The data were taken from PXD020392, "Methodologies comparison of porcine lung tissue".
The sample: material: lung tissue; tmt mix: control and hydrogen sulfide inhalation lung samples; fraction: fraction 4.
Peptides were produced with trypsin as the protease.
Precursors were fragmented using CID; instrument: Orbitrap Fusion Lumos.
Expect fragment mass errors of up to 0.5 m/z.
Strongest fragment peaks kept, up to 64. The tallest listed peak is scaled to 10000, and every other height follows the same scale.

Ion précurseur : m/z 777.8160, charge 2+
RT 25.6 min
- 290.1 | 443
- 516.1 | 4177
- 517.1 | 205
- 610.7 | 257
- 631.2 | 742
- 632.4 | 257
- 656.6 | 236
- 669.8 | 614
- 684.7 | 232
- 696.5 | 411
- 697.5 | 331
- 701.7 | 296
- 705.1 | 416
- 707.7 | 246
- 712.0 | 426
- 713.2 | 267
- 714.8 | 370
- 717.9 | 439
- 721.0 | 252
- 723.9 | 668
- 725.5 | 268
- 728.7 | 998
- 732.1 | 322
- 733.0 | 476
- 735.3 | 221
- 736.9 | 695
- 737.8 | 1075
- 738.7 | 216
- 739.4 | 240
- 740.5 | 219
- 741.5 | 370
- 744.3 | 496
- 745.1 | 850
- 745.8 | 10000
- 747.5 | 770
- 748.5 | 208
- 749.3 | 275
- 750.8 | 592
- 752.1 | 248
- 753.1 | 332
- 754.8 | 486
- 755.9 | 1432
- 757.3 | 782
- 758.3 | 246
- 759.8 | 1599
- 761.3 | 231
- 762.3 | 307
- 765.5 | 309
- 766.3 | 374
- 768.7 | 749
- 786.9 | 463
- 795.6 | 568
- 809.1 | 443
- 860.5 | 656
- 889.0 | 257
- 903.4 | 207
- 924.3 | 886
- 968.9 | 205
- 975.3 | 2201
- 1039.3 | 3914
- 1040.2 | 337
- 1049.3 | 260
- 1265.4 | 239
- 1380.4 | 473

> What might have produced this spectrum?
(tmt)-M(ox)EGMDDDPEDR (prob. 95%)

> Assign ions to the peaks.
y2 at 290.1; y4 at 516.1; y4 M+1 at 517.1; y5 at 631.2; y5 M+1 at 632.4; b6 at 924.3; y8-NH3 at 975.3; b7 at 1039.3; b7 M+1 at 1040.2; y9 at 1049.3; b9 at 1265.4; b10 at 1380.4

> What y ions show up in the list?
y2, y4, y5 and y9.